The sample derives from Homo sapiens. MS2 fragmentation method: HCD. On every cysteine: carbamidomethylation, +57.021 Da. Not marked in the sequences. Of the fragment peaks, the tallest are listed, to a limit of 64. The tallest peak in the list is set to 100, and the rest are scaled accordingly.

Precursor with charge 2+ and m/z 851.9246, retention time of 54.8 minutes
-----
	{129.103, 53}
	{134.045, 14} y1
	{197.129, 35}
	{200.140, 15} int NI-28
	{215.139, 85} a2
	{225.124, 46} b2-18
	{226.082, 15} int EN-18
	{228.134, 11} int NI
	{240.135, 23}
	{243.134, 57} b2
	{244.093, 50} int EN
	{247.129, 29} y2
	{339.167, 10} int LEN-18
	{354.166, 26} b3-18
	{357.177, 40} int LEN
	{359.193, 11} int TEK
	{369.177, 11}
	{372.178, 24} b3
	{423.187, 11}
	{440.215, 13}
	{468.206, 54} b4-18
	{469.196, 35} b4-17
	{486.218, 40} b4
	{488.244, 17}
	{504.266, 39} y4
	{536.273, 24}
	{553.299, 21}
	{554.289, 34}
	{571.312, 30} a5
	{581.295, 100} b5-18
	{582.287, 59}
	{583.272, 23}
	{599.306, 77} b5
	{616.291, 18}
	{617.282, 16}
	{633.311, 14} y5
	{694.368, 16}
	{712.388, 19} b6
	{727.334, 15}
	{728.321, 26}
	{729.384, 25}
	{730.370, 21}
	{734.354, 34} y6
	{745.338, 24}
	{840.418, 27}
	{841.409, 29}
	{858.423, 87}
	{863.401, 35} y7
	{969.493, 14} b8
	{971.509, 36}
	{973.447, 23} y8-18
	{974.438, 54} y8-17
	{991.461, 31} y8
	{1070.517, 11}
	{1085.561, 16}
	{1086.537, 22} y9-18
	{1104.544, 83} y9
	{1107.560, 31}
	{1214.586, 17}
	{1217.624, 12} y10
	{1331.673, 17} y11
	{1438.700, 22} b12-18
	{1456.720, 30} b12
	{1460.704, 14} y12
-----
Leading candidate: ELENIIQETEKELD [0.99]
Mods: none | Monoisotopic mass: 1701.8309 Da | Mass error: +2.2 ppm | Protein: Protein OS-9 (OS9, Q13438) | Position in protein: 463-476 | Measured neutral mass: 1701.835 Da